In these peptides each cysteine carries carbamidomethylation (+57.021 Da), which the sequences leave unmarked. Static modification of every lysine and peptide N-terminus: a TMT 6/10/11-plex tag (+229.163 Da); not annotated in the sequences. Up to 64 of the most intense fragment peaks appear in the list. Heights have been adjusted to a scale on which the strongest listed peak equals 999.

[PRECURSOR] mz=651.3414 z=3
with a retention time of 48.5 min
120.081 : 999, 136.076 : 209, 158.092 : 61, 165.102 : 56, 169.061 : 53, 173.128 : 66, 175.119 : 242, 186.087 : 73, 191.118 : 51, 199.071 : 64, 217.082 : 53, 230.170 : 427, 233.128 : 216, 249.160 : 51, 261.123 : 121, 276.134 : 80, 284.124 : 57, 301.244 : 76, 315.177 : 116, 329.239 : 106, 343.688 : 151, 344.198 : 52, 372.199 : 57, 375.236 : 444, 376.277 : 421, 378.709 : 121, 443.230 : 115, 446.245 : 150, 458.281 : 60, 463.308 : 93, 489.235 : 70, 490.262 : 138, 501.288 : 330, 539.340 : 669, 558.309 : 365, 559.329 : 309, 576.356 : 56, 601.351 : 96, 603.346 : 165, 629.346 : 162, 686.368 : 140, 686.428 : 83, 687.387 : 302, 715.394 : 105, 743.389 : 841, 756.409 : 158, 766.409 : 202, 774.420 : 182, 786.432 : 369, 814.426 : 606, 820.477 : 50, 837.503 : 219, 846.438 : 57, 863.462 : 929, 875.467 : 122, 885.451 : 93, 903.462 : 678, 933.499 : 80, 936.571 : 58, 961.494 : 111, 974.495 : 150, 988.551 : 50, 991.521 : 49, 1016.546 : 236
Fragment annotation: 120.081 imm F, 136.076 imm Y, 158.092 y1-NH3, 175.119 y1, 186.087 GAG internal, 230.170 tag ion, 233.128 PY-CO internal, 261.123 PY internal, 276.134 FQ internal, 301.244 a1, 329.239 b1, 375.236 y3, 489.235 PYLD internal, 490.262 y4, 501.288 b3, 558.309 b4, 601.351 a5, 603.346 y5, 629.346 b5, 686.368 b6, 715.394 a7, 743.389 b7, 766.409 y6, 786.432 a8, 814.426 b8, 846.438 y7-NH3, 863.462 y7, 933.499 a9, 961.494 b9, 974.495 y8-NH3, 991.521 y8
Proposed peptide: VGDGAGGAFQPYLDSLR
Conf.: 0.99
Could also be: -
Modified residues: only the fixed ones; Molecular formula: C84[13C]4H135N22[15N]O27; Calculated monoisotopic mass: 1951.0002 Da; Precursor mass error: +1.1 ppm; Matched intensity: 61%; Observed mass: 1951.002 Da; Order taken from the database: G2-D3, S15-L16

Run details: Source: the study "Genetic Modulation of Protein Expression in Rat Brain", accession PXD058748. Organism of origin: Rattus norvegicus. The sample: material: whole brain. Digestion was done with trypsin. These are HCD spectra acquired on Orbitrap Fusion.